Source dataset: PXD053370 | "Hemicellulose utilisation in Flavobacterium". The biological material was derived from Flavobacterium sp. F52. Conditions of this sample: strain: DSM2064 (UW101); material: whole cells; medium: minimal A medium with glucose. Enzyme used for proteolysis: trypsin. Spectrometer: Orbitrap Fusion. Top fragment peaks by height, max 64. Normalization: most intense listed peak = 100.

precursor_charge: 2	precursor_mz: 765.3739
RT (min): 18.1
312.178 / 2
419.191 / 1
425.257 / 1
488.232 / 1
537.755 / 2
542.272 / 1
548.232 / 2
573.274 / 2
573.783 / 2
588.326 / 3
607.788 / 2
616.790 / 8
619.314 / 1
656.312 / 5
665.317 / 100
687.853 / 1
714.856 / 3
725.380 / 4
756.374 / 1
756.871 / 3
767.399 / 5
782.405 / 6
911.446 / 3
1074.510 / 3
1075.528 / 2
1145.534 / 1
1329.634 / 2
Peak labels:
mz,ion
312.178,y(2)
425.257,y(3)
588.326,y(4)
725.380,y(5)
782.405,y(6)
911.446,y(7)
1074.510,y(8)
537.755,y(8)²⁺
1145.534,y(9)
573.274,y(9)²⁺
616.790,y(10)²⁺
1329.634,y(11)
665.317,y(11)²⁺
714.856,y(12)²⁺
619.314,b(6)
607.788,y(10)-H2O²⁺
656.312,y(11)-H2O²⁺
756.374,precursor-H2O²⁺
756.871,precursor-NH3²⁺
419.191,int PSAY
548.232,int PSAYE
Top candidate: TVPSAYEGHYLHR 0.99
Mods: none; Chemical formula: C69H100N20O20; Calculated monoisotopic mass: 1528.7423 Da; Precursor error: -5.9 ppm; Matched intensity: 92%; Bonds covered: 11 of 12; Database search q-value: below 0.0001; Source protein: Zinc carboxypeptidase (BB050_00038, A0AAC9CWA4); Order not fixed by the main ion series: H12-R13